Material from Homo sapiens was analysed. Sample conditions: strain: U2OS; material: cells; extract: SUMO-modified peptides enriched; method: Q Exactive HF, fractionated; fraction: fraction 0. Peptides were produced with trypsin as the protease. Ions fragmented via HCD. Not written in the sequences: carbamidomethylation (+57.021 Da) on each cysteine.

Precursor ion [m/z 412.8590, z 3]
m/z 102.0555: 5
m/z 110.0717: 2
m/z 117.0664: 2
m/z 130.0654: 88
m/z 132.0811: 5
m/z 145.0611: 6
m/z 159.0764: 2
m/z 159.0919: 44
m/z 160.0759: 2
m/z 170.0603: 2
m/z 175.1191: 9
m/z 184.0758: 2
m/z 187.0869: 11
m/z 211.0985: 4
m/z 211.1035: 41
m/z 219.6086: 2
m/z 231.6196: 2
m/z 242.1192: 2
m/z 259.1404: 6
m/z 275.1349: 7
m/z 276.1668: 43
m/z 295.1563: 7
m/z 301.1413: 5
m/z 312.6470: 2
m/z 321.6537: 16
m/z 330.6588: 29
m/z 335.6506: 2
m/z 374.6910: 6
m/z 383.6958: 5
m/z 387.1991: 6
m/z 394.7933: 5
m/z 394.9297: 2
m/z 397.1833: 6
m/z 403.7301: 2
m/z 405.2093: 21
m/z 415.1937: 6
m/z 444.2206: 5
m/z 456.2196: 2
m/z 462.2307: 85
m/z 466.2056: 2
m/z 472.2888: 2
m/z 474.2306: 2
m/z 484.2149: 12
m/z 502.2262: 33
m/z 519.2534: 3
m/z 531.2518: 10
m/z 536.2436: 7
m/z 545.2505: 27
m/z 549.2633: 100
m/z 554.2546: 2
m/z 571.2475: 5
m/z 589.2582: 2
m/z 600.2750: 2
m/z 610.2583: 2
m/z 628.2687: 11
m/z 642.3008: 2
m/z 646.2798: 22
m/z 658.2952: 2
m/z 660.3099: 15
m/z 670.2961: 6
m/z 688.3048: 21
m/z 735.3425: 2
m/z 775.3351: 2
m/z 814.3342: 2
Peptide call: ERESWSGETR, 0.99
PTMs: none
Calculated monoisotopic mass: 1235.5531 Da
Precursor mass error: +1.7 ppm
Matched intensity: 58%
Backbone bonds with an ion: 7 of 9
Source protein: RNA-binding protein 6 (RBM6, P78332)
Position in protein: 641-650
Observed mass: 1235.555 Da
Peak labels:
m/z 102.0555: 5 "a1"
m/z 110.0717: 2 "?"
m/z 117.0664: 2 "int. SG-CO"
m/z 130.0654: 88 "?"
m/z 132.0811: 5 "?"
m/z 145.0611: 6 "int. SG"
m/z 159.0764: 2 "?"
m/z 159.0919: 44 "imm. W"
m/z 160.0759: 2 "?"
m/z 170.0603: 2 "?"
m/z 175.1191: 9 "y1"
m/z 184.0758: 2 "?"
m/z 187.0869: 11 "?"
m/z 211.0985: 4 "?"
m/z 211.1035: 41 "?"
m/z 219.6086: 2 "?"
m/z 231.6196: 2 "y4++"
m/z 242.1192: 2 "?"
m/z 259.1404: 6 "y2-NH3"
m/z 275.1349: 7 "y5++"
m/z 276.1668: 43 "y2"
m/z 295.1563: 7 "?"
m/z 301.1413: 5 "?"
m/z 312.6470: 2 "?"
m/z 321.6537: 16 "?"
m/z 330.6588: 29 "?"
m/z 335.6506: 2 "b5-H2O++"
m/z 374.6910: 6 "?"
m/z 383.6958: 5 "?"
m/z 387.1991: 6 "a3"
m/z 394.7933: 5 "?"
m/z 394.9297: 2 "?"
m/z 397.1833: 6 "b3-H2O"
m/z 403.7301: 2 "?"
m/z 405.2093: 21 "y3"
m/z 415.1937: 6 "b3"
m/z 444.2206: 5 "y4-H2O"
m/z 456.2196: 2 "?"
m/z 462.2307: 85 "y4"
m/z 466.2056: 2 "?"
m/z 472.2888: 2 "?"
m/z 474.2306: 2 "a4"
m/z 484.2149: 12 "b4-H2O"
m/z 502.2262: 33 "b4"
m/z 519.2534: 3 "?"
m/z 531.2518: 10 "y5-H2O"
m/z 536.2436: 7 "?"
m/z 545.2505: 27 "?"
m/z 549.2633: 100 "y5"
m/z 554.2546: 2 "?"
m/z 571.2475: 5 "?"
m/z 589.2582: 2 "?"
m/z 600.2750: 2 "?"
m/z 610.2583: 2 "?"
m/z 628.2687: 11 "?"
m/z 642.3008: 2 "?"
m/z 646.2798: 22 "?"
m/z 658.2952: 2 "?"
m/z 660.3099: 15 "a5"
m/z 670.2961: 6 "b5-H2O"
m/z 688.3048: 21 "b5"
m/z 735.3425: 2 "y6"
m/z 775.3351: 2 "b6"
m/z 814.3342: 2 "?"